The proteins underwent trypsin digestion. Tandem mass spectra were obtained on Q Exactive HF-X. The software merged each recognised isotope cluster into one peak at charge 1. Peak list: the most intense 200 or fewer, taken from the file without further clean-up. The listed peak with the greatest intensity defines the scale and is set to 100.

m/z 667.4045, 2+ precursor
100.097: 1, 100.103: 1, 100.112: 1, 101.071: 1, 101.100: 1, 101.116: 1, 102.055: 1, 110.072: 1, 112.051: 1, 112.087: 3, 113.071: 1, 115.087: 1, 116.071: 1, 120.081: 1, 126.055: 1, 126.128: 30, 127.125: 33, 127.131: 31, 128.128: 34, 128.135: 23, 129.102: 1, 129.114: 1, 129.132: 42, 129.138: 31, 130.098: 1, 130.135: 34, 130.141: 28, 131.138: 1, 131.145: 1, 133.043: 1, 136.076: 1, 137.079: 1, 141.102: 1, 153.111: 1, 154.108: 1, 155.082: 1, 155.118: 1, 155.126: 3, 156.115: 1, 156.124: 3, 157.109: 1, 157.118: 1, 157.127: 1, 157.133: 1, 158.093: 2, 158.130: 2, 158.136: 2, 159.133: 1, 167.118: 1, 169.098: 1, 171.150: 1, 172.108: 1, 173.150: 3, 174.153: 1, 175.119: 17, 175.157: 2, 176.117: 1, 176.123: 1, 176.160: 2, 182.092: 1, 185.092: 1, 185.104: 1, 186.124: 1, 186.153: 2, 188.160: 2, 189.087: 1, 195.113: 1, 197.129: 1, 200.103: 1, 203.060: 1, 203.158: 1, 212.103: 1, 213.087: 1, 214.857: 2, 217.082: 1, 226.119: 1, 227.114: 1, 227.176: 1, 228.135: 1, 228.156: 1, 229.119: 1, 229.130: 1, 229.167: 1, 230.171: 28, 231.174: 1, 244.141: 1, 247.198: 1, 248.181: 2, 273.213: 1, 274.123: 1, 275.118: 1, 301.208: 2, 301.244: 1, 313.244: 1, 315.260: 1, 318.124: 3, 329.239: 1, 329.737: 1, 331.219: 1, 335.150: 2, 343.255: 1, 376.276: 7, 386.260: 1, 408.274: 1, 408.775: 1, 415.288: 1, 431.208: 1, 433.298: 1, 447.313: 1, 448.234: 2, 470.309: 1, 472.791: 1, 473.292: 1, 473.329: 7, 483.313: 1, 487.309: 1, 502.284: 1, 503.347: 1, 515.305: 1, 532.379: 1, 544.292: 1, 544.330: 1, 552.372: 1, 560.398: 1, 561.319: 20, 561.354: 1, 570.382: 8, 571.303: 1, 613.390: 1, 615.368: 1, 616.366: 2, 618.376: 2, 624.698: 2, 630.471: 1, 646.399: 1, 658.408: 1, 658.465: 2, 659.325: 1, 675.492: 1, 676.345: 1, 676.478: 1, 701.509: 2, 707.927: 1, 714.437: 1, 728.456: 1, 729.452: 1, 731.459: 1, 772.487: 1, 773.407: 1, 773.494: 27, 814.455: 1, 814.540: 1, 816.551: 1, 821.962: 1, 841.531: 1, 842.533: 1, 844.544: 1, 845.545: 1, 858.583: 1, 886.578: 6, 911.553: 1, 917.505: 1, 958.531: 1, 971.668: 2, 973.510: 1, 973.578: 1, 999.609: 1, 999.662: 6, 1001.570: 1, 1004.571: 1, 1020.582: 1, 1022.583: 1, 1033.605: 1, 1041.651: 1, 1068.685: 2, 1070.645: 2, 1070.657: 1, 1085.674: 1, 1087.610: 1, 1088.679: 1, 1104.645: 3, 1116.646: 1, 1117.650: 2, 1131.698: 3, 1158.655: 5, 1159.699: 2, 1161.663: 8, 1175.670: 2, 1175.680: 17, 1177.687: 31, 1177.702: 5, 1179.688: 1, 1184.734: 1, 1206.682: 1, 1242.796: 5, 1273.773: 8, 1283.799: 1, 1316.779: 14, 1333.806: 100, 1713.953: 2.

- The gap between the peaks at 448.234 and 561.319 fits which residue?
  A residue mass of 113.084, that of leucine or isoleucine (L/I), matches the observed gap of 113.085.

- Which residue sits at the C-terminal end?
  Arginine, written R.

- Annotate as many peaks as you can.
  y1 +R (175.12) | y2 +C[Carbamidomethyl] (335.15) | y3 +L (448.23) | y4 +I (561.32) | y5 +D (676.35) | y6 +K[TMT6plex] (1033.61) | b1 +[TMT6plex]-A (301.21) | b2 +K[TMT6plex] (658.47) | b3 +D (773.49) | b4 +I (886.58) | b5 +L (999.66) | b6 +C[Carbamidomethyl] (1159.70) | y1-H2O (157.11) | y1-NH3 (158.09) | y2-NH3 (318.12) | y3-NH3 (431.21) | y4-NH3 (544.29) | y5-NH3 (659.33) | a1 (273.21) | a2 (630.47) | a4 (858.58) | a5 (971.67) | a6 (1131.70) | prec-H2O(2+) (658.41) | prec (1333.81) | immonium R-NH3 (112.09) | immonium R (129.11) | immonium C(cam) (133.04) | tag ion (230.17) | reporter (126.13) | reporter (127.13) | reporter (127.13) | reporter (128.13) | reporter (128.14) | reporter (129.13) | reporter (129.14) | reporter (130.14) | reporter (130.14) | reporter (131.14) | reporter (131.15) | y1 13C (176.12) | tag ion 13C (231.17)

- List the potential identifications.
  1) [TMT6plex]-AK[TMT6plex]DILC[Carbamidomethyl]R	99%

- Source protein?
  DNA-directed RNA polymerase II subunit RPB1 (POLR2A, P24928), residues 1154 to 1160.

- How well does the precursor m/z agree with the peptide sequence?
  theoretical_mz=667.4049; error=-0.7 ppm.